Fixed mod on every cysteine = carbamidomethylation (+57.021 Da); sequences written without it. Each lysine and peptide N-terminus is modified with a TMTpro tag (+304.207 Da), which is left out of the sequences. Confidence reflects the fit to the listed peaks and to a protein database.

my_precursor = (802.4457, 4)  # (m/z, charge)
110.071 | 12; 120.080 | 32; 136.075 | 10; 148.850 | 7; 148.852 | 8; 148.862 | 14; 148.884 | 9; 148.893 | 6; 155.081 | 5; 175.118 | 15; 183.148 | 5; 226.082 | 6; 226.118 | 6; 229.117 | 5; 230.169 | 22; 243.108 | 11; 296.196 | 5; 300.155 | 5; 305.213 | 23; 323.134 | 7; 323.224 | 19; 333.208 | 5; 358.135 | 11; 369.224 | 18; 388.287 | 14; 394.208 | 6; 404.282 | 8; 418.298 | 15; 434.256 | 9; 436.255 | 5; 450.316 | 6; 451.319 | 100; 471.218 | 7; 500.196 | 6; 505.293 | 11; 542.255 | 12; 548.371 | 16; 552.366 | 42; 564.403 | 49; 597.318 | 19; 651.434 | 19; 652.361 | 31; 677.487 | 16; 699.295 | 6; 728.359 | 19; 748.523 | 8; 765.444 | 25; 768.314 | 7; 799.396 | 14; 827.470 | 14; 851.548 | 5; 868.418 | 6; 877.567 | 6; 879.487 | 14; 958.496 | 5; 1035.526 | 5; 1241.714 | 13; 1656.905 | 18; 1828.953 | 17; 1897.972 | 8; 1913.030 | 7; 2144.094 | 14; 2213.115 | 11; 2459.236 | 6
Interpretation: EAFLNTEDKGDSLDSVEALIK (confidence 99%)
Modifications: only the fixed ones
Backbone bonds with an ion: 14 of 20
Species: Mus musculus
Measured neutral mass: 3205.754 Da
Assignments: 451.319: y1 | 564.403: y2 | 677.487: y3 | 748.523: y4 | 877.567: y5 | 434.256: b1 | 505.293: b2 | 652.361: b3 | 765.444: b4 | 879.487: b5 | 1656.905: b9 | 1828.953: b11 | 958.496: b12²⁺ | 2144.094: b14 | 2459.236: b17 | 1897.972: b12-H2O | 2213.115: b15-H2O | 229.117: LD internal | 300.155: VEA internal | 120.080: imm(F) | 305.213: whole tag

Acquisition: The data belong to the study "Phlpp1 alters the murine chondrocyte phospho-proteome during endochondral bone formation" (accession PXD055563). The sample was taken from Mus musculus. Experimental condition: material: chondrocytes; extract: total protein (unenriched); fraction: 12. Peptides were generated by digestion with trypsin. What were the spectra measured on? Orbitrap Fusion Lumos.